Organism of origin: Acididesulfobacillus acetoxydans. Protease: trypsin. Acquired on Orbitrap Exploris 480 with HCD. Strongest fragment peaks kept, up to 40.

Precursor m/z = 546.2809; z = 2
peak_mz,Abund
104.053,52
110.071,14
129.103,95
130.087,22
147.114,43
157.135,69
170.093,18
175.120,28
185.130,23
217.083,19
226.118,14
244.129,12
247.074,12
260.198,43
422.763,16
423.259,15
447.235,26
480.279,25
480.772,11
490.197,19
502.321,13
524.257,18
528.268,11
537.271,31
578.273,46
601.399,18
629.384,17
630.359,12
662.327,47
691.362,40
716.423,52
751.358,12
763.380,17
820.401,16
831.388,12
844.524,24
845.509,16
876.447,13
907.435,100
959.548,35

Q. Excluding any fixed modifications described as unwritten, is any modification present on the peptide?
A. No, none to report.

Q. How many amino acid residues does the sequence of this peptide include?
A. It contains 10 residues.

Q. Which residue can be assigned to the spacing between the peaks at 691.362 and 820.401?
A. The step is 129.039; glutamate (E) has residue mass 129.043 and matches it.

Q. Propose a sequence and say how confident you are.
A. AISELMTNGR [99%]

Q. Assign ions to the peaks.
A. y1 (175.120); y4 (447.235); y5 (578.273); y6 (691.362); y7 (820.401); y8 (907.435); b2 (185.130); a2 (157.135); imm. M (104.053)
Probable co-eluting peptide: MDKDVLELK, 2+, precursor 545.80. Ions: y1 (147.114); b2 (247.074); y2 (260.198); b4 (490.197); y5 (601.399); y6 (716.423); y7 (844.524); y8 (959.548)